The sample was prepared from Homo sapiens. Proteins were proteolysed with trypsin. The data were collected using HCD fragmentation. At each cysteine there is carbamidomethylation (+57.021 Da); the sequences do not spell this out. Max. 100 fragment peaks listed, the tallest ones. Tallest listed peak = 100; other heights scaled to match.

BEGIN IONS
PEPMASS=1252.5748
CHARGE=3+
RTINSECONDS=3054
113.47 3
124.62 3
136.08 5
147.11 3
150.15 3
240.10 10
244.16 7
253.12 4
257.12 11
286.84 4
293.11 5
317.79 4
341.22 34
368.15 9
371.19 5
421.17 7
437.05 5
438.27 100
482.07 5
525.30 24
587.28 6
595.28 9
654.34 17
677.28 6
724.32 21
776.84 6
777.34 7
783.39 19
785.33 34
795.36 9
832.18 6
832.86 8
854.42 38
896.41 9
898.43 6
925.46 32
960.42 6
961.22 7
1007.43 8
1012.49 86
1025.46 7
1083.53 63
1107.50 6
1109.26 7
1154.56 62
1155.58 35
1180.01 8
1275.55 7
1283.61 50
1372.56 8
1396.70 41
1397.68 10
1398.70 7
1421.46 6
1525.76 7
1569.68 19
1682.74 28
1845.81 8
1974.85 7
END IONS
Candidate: SAHGELEATEESEQALYEQQQLEAASAAEESPPPK isolated at M+1
Confidence: 90%
Not ruled out: n/a
Calculated monoisotopic mass: 3753.7130 Da
Stretches of unproven order: S1-L6, E11-A15
Marked peaks: 136.08 = imm. Y, 147.11 = y1, 244.16 = y2, 257.12 = internal-QQ, 293.11 = internal-YE, 341.22 = y3, 438.27 = y4, 525.30 = y5, 595.28 = b6, 654.34 = y6, 724.32 = b7, 776.84 = b15-NH3++, 777.34 = b15-NH3++ M+1, 783.39 = y7, 785.33 = b15++, 795.36 = b8, 832.86 = b16-H2O++, 854.42 = y8, 896.41 = b9, 925.46 = y9, 1007.43 = b10-H2O, 1012.49 = y10, 1025.46 = b10, 1083.53 = y11, 1154.56 = y12, 1180.01 = b21++, 1283.61 = y13, 1396.70 = y14, 1569.68 = b15, 1682.74 = b16, 1845.81 = b17, 1974.85 = b18